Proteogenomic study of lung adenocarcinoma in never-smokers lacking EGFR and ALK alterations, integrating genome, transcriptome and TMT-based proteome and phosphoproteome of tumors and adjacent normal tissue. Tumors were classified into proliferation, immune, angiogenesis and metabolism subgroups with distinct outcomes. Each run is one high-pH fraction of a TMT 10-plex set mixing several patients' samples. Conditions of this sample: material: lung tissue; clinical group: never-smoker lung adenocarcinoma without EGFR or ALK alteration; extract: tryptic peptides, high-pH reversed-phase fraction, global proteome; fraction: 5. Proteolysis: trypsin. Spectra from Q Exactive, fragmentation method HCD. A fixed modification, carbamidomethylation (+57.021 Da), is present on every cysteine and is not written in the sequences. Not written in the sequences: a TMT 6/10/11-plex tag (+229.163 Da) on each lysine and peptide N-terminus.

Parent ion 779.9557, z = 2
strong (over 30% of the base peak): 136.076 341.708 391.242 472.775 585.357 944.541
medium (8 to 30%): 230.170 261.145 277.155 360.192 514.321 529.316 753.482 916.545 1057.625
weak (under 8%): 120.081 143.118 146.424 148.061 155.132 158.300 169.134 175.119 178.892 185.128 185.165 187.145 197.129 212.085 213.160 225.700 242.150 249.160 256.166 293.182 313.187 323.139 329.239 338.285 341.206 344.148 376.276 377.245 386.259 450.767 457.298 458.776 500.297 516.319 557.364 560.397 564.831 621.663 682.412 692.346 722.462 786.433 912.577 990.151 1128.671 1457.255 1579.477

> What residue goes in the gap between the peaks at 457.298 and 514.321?
The gap amounts to 57.023; the matching residue is glycine (G) at residue mass 57.021.

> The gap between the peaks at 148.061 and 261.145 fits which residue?
The gap is 113.084, which matches leucine or isoleucine (L/I), residue mass 113.084.

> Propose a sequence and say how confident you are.
VGAGAPVYLAAVLE
Confidence: very high, 99%

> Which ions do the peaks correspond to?
944.541: b8; 136.076: immonium Y; 585.357: b5; 230.170: tag ion; 360.192: internal PVY; 916.545: a8; 514.321: b4; 277.155: internal YL; 1057.625: b9; 261.145: y2; 185.165: internal VL-CO; 249.160: internal YL-CO; 329.239: b1; 213.160: internal VL; 557.364: a5; 185.128: internal LA; 169.134: internal PV-CO; 1128.671: b10; 148.061: y1; 197.129: internal PV; 682.412: b6; 256.166: internal LAA; 242.150: internal AAV; 457.298: b3; 386.259: b2